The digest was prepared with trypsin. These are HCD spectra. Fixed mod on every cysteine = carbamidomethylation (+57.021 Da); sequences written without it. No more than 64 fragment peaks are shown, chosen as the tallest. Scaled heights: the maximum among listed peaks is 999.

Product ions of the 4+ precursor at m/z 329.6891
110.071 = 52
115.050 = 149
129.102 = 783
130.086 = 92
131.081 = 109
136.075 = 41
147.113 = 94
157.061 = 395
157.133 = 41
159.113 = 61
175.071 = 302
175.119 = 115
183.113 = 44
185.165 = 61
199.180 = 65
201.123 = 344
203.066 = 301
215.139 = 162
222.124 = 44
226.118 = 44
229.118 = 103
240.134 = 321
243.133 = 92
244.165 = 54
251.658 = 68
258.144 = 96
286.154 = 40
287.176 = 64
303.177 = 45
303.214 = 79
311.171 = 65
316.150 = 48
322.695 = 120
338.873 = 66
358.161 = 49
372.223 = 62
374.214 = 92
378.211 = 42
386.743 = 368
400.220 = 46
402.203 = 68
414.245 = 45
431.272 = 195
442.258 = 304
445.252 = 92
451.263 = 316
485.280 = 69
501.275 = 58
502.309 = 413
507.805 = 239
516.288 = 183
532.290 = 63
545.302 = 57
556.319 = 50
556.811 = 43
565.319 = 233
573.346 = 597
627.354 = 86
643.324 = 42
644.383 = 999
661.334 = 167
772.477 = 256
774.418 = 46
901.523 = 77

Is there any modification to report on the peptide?
No, none to report.

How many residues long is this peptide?
Residues: 12.

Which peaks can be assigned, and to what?
ion	m/z
y(1)	147.113
y(2)	303.214
y(3)	431.272
y(4)	502.309
y(4)^2	251.658
y(5)	573.346
y(5)^2	287.176
y(6)	644.383
y(6)^2	322.695
y(7)	772.477
y(7)^2	386.743
y(8)	901.523
y(8)^2	451.263
y(9)^2	507.805
y(9)^3	338.873
y(10)^2	565.319
y(1)-H2O	129.102
y(1)-NH3	130.086
y(3)-NH3	414.245
y(4)-NH3	485.280
y(5)-NH3	556.319
y(6)-NH3	627.354
y(8)-H2O^2	442.258
y(10)-NH3^2	556.811
a(2)	159.113
internal SD-CO	175.071
internal DL-CO	201.123
internal SD	203.066
internal LE-CO	215.139
internal DL	229.118
internal EK-H2O	240.134
internal LE	243.133
internal EK	258.144
internal SDL	316.150
internal DLE	358.161
internal EKAA	400.220

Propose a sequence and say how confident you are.
VSDLEKAAAQRK (confidence 0.99)

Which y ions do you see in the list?
y1, y2, y3, y4, y5, y6, y7, y8, y9 and y10.

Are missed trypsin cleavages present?
missed=2; after K6 and R11.